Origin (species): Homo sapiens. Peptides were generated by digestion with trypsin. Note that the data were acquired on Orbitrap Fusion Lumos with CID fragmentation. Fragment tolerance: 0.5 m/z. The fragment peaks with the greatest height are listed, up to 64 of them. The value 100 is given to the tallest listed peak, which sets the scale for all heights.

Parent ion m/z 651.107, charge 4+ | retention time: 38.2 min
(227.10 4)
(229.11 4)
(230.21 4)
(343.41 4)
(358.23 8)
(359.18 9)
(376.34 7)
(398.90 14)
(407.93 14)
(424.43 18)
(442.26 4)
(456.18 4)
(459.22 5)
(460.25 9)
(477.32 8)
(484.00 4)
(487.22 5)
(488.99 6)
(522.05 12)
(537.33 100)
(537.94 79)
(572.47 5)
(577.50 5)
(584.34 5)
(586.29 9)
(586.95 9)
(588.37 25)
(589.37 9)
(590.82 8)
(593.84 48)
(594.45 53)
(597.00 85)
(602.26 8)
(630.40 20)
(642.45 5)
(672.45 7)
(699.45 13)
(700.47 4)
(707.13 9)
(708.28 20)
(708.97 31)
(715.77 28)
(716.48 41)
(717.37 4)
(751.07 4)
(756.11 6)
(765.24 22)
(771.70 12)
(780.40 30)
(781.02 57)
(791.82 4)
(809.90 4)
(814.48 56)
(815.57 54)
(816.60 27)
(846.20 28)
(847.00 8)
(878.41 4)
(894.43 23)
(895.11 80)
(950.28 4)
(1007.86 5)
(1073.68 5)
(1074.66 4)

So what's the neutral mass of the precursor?
Evaluating 4 × (m/z − 1.00728) gives 2600.399 Da.

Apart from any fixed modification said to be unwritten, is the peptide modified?
Yes. Mods: a TMT 6/10/11-plex tag on K3, a TMT 6/10/11-plex tag on K15 and a TMT 6/10/11-plex tag on K16.

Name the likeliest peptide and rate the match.
ETK[TMT6plex]PEPMEEDLPENK[TMT6plex]K[TMT6plex]
Probability correct: 0.99

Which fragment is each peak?
- y5(2+), 537.33
- y11(3+), 597.00
- b5, 814.48
- y6(2+), 593.84
- y9(2+), 780.40
- y8(2+), 715.77
- y10(2+), 846.20
- b3, 588.37
- y11(2+) or b6-NH3, 894.43
- b11(2+), 765.24
- b10(2+), 708.28
- y3(2+), 424.43
- b5(2+), 407.93
- b10-H2O(2+), 699.45
- b7(2+), 522.05
- y1-NH3, 359.18
- y8-H2O(2+), 707.13
- b8(2+), 586.29
- b3 13C, 589.37
- y1, 376.34
- y4(2+), 488.99
- y13(2+), 1007.86
- y5, 1073.68
- b4(2+), 343.41
- y5 13C, 1074.66

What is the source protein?
Stress-induced-phosphoprotein 1 (STIP1, P31948), residues 208 to 223.